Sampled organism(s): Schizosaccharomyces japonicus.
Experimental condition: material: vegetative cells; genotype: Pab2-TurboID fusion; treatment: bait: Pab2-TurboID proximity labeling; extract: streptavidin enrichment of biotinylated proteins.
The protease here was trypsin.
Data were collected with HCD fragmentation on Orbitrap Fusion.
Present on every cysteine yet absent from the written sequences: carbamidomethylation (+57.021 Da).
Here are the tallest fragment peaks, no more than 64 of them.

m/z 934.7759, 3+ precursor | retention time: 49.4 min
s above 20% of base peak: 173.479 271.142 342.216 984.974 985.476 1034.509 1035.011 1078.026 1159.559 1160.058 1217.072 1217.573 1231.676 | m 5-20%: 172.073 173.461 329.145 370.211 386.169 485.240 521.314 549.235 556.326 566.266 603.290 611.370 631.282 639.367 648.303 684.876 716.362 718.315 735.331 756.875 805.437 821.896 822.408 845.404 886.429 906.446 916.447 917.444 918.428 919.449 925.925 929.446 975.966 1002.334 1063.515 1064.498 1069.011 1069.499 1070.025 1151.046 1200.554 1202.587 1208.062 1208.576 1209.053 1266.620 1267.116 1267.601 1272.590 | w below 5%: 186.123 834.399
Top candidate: VGNVDYSVTPEELQAHFAECGPINR, probability 0.99
Modified residues: only the fixed ones
Molecular formula: C121H184N34O41S
Mass error: -0.7 ppm
Share of listed intensity explained: 70%
Backbone bonds with an ion: 13 of 24
Protein's organism: Schizosaccharomyces japonicus
Neutral mass: 2801.306 Da
Termini: one end was not made by the enzyme
Matched peaks: {"int. GN": 172.073, "b3": 271.142, "a4": 342.216, "b4": 370.211, "int. GNVD": 386.169, "b5": 485.240, "y5": 556.326, "b6-17": 631.282, "b6": 648.303, "y6": 716.362, "b7-17": 718.315, "b7": 735.331, "y13(2+)": 756.875, "b8": 834.399, "y7": 845.404, "y8": 916.447, "b9-18": 917.444, "b9-17": 918.428, "y16-17(2+)": 925.925, "y17-18(2+)": 975.966, "y17(2+)": 984.974, "y17(2+)+i": 985.476, "y18(2+)": 1034.509, "y18(2+)+i": 1035.011, "y9": 1063.515, "y19-18(2+)": 1069.011, "y19-17(2+)": 1069.499, "y19(2+)": 1078.026, "y20-17(2+)": 1151.046, "y20(2+)": 1159.559, "y10": 1200.554, "y21-18(2+)": 1208.062, "y21(2+)": 1217.072, "y21(2+)+i": 1217.573, "y22(2+)": 1266.620, "b12-18": 1272.590}